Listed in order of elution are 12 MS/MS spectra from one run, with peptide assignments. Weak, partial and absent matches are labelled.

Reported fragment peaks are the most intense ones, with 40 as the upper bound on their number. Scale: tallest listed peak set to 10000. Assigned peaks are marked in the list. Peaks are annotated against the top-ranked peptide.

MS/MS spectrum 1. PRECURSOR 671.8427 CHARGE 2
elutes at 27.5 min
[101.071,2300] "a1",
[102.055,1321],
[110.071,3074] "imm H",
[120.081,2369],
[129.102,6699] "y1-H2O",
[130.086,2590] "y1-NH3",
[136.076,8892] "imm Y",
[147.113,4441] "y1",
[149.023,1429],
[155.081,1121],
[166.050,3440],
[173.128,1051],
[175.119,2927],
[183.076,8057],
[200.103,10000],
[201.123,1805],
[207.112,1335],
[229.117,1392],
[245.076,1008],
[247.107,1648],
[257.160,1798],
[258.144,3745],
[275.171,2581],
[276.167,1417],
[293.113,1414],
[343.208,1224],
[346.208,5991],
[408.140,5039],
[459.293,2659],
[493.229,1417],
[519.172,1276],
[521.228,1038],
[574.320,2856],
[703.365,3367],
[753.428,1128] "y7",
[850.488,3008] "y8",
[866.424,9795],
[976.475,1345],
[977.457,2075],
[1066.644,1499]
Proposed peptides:
1. QSYNPPHTASIK (prob. 90%)

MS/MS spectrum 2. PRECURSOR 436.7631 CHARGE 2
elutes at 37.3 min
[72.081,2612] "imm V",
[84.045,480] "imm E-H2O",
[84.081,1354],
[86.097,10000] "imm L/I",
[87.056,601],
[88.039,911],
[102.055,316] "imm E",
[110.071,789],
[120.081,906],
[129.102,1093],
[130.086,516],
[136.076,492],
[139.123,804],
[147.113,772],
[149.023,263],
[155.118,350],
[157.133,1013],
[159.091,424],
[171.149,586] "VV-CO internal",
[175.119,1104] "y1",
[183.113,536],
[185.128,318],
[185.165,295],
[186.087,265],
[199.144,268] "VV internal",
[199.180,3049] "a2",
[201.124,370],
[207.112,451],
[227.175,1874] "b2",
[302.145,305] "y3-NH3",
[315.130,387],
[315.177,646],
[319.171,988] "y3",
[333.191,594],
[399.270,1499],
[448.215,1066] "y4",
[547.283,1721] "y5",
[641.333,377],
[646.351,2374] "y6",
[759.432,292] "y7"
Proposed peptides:
1. LLVVEGSR (prob. 99%)

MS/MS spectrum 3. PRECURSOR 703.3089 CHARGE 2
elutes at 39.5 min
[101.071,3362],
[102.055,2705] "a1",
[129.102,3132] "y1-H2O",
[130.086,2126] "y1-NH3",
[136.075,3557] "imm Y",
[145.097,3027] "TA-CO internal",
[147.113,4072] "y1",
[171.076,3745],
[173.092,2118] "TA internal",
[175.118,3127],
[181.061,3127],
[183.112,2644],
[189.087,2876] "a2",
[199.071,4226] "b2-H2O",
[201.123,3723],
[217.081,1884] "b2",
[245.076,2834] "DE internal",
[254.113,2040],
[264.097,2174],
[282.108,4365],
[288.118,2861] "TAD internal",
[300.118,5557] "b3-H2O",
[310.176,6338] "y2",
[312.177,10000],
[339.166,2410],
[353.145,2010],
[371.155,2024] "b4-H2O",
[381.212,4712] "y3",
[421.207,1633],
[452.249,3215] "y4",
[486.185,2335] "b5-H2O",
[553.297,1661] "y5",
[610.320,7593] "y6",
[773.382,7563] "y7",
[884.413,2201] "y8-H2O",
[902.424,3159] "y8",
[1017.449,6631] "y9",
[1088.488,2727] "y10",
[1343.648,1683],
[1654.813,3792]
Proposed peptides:
1. ESTADEYGTAAYK (prob. 99%)

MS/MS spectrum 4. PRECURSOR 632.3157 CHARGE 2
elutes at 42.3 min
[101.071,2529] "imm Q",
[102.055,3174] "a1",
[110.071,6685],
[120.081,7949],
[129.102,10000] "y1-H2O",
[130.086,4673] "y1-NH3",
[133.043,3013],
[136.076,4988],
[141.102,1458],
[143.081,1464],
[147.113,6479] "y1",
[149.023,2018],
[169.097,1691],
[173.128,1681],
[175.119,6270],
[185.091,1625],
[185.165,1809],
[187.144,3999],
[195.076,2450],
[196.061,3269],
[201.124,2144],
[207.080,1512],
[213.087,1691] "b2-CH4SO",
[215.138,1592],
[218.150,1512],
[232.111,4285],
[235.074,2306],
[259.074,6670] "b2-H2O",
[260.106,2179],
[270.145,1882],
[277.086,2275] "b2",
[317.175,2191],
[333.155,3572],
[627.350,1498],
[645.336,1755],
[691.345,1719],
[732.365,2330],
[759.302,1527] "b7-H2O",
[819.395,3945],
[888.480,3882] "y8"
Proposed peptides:
1. EM[+15.9949]VGETNLQVK (prob. 90%)

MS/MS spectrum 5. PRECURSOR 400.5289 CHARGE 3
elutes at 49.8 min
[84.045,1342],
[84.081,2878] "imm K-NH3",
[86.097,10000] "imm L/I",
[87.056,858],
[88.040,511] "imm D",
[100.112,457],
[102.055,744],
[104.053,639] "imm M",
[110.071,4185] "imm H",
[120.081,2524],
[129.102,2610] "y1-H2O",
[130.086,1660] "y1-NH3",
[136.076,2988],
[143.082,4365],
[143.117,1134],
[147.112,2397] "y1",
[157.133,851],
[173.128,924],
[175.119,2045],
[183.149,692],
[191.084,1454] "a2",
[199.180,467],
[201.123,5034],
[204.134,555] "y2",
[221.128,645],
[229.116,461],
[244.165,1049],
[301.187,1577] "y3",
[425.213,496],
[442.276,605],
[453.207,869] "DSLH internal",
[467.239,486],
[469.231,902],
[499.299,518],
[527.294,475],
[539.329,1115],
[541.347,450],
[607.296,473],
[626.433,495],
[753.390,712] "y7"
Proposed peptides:
1. SMDIDSLHPGK (prob. 90%)

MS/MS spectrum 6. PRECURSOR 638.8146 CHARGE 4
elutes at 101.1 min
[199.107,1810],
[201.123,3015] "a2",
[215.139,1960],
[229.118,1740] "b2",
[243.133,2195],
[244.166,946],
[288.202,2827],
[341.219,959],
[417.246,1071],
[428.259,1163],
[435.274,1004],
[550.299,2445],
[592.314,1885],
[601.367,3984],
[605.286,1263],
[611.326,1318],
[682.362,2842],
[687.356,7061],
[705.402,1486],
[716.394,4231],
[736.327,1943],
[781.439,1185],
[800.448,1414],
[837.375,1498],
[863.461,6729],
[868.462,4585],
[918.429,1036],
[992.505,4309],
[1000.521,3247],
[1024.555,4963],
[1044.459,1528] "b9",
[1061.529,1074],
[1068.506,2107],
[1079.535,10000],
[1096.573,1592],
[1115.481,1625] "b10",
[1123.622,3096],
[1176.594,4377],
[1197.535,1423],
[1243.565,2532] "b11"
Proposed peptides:
1. IDHGNHQNQAQYALTETLELEK (prob. 60%)

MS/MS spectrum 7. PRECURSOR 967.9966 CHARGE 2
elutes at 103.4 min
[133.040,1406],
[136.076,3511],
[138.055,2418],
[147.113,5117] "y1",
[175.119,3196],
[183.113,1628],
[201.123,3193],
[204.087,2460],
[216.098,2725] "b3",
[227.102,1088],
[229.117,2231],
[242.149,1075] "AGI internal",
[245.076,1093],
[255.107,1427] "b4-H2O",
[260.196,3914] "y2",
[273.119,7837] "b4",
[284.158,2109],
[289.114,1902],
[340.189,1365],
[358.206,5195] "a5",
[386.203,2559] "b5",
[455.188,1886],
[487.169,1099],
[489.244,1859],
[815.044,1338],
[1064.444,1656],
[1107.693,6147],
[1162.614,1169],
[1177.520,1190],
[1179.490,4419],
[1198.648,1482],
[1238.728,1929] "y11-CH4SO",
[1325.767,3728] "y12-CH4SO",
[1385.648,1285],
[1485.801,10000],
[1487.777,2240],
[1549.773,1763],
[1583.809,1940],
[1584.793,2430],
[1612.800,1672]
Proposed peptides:
1. SGAGIC[+57.0215]SM[+15.9949]GVMRPELIIK (prob. 70%)
2. SGAGIC[+57.0215]SMGVM[+15.9949]RPELIIK (prob. 20%)

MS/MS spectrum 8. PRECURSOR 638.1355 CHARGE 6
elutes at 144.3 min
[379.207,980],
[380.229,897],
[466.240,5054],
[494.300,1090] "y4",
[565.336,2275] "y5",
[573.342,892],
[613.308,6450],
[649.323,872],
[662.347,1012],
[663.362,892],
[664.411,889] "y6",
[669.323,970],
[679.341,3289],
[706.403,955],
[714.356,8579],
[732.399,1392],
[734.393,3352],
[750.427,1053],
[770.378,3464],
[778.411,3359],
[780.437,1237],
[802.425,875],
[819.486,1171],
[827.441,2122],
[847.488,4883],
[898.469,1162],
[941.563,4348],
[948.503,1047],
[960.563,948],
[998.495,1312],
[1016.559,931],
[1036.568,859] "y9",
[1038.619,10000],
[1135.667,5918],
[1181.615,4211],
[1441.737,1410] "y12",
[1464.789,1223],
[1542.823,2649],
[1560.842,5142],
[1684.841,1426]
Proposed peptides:
1. NADM[+15.9949]HEDM[+15.9949]QETAVHTAAAALDKYEIEKDVAAYIK (prob. 60%)

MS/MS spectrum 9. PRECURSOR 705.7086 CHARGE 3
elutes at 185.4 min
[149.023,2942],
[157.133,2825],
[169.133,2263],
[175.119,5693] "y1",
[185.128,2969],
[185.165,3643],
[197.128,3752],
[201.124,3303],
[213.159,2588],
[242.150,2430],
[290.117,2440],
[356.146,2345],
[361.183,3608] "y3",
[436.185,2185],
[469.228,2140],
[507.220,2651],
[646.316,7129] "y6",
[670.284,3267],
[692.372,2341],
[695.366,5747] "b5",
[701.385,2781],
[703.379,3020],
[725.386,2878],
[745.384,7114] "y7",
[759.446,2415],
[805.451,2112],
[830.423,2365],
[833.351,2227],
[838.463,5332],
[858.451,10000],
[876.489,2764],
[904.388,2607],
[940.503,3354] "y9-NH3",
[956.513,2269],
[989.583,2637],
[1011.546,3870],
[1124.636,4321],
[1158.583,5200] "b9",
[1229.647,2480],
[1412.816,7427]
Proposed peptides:
1. RFFPFYVSNVLVGLDEGR (prob. 90%)

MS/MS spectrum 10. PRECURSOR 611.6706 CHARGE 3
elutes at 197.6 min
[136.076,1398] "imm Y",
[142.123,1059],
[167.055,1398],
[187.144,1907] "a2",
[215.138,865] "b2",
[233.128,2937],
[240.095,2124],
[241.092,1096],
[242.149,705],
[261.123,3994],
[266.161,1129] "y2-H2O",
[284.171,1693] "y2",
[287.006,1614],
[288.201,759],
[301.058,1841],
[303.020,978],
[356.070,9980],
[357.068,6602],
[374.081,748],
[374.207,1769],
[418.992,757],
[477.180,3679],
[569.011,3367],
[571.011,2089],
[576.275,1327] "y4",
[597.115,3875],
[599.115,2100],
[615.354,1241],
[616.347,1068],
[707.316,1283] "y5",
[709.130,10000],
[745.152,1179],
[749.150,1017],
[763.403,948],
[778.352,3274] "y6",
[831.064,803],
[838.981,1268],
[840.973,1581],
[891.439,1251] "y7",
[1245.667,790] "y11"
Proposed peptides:
1. LTPYILGALIAMYEHK (prob. 90%)

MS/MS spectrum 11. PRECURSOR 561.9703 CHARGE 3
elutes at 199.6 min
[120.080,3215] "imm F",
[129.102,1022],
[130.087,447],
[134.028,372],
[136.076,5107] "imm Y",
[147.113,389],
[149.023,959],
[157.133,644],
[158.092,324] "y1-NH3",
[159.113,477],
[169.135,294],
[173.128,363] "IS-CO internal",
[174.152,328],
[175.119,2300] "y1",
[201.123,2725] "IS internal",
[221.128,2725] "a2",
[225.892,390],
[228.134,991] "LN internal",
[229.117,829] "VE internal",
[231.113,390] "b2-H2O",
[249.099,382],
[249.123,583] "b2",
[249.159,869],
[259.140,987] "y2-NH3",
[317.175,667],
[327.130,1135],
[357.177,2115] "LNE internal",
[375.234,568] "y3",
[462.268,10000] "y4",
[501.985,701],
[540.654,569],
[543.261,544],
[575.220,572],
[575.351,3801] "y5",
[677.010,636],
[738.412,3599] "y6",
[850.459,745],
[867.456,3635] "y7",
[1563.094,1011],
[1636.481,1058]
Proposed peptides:
1. TFLNELVEYISVTR (prob. 99%)

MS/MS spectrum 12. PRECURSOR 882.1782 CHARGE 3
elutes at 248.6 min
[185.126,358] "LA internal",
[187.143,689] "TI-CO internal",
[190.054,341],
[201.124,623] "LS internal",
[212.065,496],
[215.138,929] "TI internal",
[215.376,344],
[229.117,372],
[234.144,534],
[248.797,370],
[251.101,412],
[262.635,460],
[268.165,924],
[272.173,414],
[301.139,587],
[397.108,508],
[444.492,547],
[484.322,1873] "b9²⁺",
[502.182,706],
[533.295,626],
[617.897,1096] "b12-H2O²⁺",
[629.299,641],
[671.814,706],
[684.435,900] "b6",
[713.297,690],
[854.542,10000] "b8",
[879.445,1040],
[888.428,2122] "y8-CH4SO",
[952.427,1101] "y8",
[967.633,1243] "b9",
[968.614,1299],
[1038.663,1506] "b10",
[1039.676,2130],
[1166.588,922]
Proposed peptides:
1. RLSTILLGLAITLITIGM[+15.9949]ATSQWR (prob. 60%)

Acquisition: Organism: Schistosoma mansoni. Sample details: material: male posterior third (back end); time: adult, 45 days after mouse infection; sex: male. Digest: trypsin.